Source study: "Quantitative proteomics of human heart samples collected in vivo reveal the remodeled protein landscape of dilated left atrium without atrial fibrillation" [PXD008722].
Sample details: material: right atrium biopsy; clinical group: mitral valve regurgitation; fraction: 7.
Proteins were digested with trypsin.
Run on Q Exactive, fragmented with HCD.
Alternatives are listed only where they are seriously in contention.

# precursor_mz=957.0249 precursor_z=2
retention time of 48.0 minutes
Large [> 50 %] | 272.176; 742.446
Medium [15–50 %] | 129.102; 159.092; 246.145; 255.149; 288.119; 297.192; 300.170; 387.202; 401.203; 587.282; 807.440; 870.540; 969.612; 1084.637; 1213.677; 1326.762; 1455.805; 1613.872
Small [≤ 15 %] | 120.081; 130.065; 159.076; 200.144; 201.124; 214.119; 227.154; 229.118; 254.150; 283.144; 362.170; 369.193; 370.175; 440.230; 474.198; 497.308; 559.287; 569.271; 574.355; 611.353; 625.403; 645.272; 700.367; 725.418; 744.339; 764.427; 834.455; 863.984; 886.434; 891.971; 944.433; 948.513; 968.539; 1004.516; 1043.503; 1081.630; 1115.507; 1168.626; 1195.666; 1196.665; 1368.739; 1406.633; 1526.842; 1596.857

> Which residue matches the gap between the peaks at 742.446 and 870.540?
Measured gap 128.094 versus residue mass 128.095: a match to lysine (K).

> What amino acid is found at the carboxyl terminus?
Leucine or isoleucine, i.e. L/I.

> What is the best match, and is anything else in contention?
1. WLSAEIEDVKPAKTVNI [99%]

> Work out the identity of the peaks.
246.145 (y2); 574.355 (y5); 742.446 (y7); 870.540 (y8); 969.612 (y9); 1084.637 (y10); 1213.677 (y11); 1326.762 (y12); 1455.805 (y13); 1526.842 (y14); 1613.872 (y15); 807.440 (y15^2); 863.984 (y16^2); 300.170 (b2); 387.202 (b3); 587.282 (b5); 700.367 (b6); 944.433 (b8); 1043.503 (b9); 834.455 (b15^2); 229.118 (y2-NH3); 725.418 (y7-NH3); 1195.666 (y11-H2O); 1596.857 (y15-NH3); 369.193 (b3-H2O); 440.230 (b4-H2O); 569.271 (b5-H2O); 272.176 (a2); 559.287 (a5); 948.513 (precursor-NH3^2); 159.076 (internal SA); 201.124 (internal LS); 214.119 (internal VN); 288.119 (internal SAE); 297.192 (internal KPA); 401.203 (internal LSAE); 497.308 (internal PAKTV); 611.353 (internal PAKTVN); 159.092 (imm. W); 1196.665 (y11-H2O isotope)

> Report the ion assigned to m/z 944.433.
The ion at m/z 944.433 is b8, corresponding to the first 8 residues (WLSAEIED), charge 1+.

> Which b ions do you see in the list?
b2, b3, b5, b6, b8, b9 and b15.

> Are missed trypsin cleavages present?
The missed-cleavage count is 1, with no cut after K13.

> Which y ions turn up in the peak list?
y2, y5, y7, y8, y9, y10, y11, y12, y13, y14, y15 and y16.